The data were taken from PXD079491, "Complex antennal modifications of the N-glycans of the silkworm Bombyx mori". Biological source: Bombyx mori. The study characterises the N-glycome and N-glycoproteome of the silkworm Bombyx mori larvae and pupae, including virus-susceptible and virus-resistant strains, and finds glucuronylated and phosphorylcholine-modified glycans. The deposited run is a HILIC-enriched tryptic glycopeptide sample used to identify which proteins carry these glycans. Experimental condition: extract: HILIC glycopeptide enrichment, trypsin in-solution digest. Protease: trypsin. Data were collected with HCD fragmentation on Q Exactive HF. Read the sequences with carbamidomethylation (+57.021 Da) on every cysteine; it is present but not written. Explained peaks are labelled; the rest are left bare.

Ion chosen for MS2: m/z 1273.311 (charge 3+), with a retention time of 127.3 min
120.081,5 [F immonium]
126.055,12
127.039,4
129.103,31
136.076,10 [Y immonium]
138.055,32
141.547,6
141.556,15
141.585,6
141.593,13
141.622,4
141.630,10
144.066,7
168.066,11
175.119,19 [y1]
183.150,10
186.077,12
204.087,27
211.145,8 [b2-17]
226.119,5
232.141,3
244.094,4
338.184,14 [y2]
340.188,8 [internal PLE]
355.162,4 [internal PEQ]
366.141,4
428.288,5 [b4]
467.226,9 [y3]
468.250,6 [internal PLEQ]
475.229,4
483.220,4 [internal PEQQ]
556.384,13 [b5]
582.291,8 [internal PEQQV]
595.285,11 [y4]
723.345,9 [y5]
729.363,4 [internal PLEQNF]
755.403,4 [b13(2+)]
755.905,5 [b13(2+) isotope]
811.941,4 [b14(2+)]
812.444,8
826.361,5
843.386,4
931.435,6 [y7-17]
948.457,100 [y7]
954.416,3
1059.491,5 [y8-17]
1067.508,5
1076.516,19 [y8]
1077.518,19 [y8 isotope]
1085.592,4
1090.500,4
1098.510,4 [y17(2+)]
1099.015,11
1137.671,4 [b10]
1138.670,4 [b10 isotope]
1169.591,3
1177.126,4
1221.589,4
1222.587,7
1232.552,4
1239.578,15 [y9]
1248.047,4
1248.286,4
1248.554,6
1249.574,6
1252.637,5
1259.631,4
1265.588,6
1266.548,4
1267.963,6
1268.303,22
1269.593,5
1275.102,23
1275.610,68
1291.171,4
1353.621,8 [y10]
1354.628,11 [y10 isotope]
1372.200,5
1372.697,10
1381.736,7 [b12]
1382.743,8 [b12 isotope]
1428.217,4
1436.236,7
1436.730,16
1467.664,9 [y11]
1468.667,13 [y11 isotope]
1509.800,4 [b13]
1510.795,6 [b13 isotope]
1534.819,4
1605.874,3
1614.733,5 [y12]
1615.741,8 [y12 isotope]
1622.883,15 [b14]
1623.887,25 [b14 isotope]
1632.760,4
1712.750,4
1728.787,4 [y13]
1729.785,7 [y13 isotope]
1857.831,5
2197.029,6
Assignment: KVSLKPEQQVEDQLPLEQNFNNYQPQQQEYR - very high
Mods: none
Elemental formula: C167H257N47O56
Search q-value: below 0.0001
Neutral mass: 3816.911 Da
Residues the ladder does not order: K1-L4, P6-V10, E11-D12, P15-Q18, P25-Q26